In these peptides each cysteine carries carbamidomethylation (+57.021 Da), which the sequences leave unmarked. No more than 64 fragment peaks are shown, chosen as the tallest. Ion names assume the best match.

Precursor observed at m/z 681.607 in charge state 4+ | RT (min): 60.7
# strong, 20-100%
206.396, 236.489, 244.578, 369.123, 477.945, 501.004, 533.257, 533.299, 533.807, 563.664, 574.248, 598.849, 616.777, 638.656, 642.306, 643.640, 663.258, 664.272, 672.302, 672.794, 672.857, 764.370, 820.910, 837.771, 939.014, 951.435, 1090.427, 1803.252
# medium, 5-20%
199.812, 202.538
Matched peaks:
533.26	y_5
638.66	y_17+++
642.31	y_11++
764.37	y_13++
820.91	y_14++
939.01	b_18++
Match: VNPSSVILSSVLMLEHLGWQEAADK
How sure: fairly high, 90%
Molecular formula: C121H195N31O38S; Calculated monoisotopic mass: 2722.4000 Da; Intensity explained: 29%; Backbone bonds with an ion: 6 of 24; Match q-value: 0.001; Protein: Isocitrate dehydrogenase [NADP] (icd, P65099); Organism: Staphylococcus aureus; Observed mass: 2722.399 Da

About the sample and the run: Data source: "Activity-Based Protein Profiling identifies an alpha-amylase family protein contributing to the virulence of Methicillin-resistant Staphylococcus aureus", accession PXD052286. The biological source of the sample is Staphylococcus aureus. Conditions of this sample: strain: USA300 JE2; material: cells; medium: tryptic soy agar with 100 mM MgCl2; time: 24 h growth; extract: streptavidin enrichment of probe-labelled proteins. Enzymatic digestion was performed using trypsin. The mass spectrometer used was LTQ Orbitrap, with CID as the fragmentation method.